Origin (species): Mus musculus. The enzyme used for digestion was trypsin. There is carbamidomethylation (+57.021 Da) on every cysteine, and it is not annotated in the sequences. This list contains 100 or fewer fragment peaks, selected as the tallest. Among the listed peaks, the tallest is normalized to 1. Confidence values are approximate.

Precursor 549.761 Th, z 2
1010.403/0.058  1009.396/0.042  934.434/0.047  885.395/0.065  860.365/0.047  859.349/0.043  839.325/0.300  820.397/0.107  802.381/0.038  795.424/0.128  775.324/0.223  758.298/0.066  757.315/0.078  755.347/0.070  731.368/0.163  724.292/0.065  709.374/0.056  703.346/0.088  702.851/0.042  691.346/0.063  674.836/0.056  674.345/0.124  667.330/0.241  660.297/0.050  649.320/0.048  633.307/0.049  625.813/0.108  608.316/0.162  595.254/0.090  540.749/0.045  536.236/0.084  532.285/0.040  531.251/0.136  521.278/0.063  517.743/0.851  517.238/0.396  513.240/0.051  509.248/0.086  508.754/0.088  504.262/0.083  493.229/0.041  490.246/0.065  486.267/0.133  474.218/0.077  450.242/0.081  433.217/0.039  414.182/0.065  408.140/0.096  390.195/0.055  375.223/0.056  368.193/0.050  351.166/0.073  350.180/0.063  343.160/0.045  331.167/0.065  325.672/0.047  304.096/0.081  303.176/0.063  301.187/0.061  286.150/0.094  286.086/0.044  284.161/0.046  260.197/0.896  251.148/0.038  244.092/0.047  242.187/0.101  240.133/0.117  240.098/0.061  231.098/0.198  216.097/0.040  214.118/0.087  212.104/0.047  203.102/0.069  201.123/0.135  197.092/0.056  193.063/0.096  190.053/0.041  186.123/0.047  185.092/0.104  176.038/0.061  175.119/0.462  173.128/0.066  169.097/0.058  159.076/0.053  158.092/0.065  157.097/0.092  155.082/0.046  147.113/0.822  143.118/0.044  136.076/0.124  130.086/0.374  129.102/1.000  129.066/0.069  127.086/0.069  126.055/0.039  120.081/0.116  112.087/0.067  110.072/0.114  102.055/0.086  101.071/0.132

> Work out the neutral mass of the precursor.
(m/z − 1.00728) × 2 = 1097.507 Da.

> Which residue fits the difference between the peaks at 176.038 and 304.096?
Subtraction gives 128.058, which matches the residue mass of glutamine (Q) (128.059).

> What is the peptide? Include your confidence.
(fo)-M(ox)QKYEDIK - high

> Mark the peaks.
101.071 [imm(Q)], 102.055 [imm(E)], 129.102 [y1-18], 130.086 [y1-17], 136.076 [imm(Y)], 147.113 [y1], 176.038 [b1], 240.098 [b2-64], 242.187 [y2-18], 260.197 [y2], 286.086 [b2-18], 304.096 [b2], 368.193 [b3-64], 375.223 [y3], 408.140 [int. YED], 414.182 [b3-18], 504.262 [y4], 536.236 [int. KYED], 540.749 [precursor-18^2], 595.254 [b4], 649.320 [y5-18], 660.297 [b5-64], 667.330 [y5], 724.292 [b5], 775.324 [b6-64], 795.424 [y6], 839.325 [b6]

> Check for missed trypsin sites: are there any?
Missed cleavage count: 1; located after K3.

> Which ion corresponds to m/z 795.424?
Ion y6 is the peak at m/z 795.424: the last 6 residues (KYEDIK), charge 1+.

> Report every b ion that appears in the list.
b1, b2, b4, b5 and b6.